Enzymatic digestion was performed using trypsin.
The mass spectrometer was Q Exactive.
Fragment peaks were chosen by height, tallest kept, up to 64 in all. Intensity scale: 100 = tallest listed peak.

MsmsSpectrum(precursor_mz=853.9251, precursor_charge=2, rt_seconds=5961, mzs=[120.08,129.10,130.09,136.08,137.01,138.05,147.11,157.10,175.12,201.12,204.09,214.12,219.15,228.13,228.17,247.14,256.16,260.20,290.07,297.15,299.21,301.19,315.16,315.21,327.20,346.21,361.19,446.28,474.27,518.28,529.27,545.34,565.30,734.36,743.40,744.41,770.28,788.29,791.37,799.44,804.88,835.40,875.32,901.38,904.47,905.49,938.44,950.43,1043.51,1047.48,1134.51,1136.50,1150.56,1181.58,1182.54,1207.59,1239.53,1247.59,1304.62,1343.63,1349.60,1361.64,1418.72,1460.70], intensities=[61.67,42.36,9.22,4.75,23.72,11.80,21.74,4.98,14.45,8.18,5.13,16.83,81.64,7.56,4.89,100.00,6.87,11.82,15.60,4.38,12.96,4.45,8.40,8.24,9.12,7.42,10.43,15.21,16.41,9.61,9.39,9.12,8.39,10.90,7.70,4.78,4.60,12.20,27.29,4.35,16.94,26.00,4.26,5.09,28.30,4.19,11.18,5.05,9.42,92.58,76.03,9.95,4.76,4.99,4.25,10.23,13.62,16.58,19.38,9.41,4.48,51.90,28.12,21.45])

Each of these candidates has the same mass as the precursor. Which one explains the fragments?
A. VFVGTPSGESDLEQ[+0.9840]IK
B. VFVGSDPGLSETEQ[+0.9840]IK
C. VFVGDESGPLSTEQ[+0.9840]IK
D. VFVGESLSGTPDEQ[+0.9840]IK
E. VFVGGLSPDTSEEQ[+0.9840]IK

Answer: E (VFVGGLSPDTSEEQ[+0.9840]IK).

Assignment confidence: very high
Peak labels:
147.11,y1
260.20,y2
518.28,y4
734.36,y6
835.40,y7
950.43,y8
1047.48,y9
1134.51,y10
1247.59,y11
1304.62,y12
1361.64,y13
1460.70,y14
247.14,b2
346.21,b3
129.10,y1-H2O
130.09,y1-NH3
1343.63,y13-H2O
219.15,a2
157.10,internal VG
201.12,internal LS
214.12,internal VGG
228.13,internal GGL
315.16,internal GGLS
327.20,internal VGGL
361.19,internal FVGG
120.08,F immonium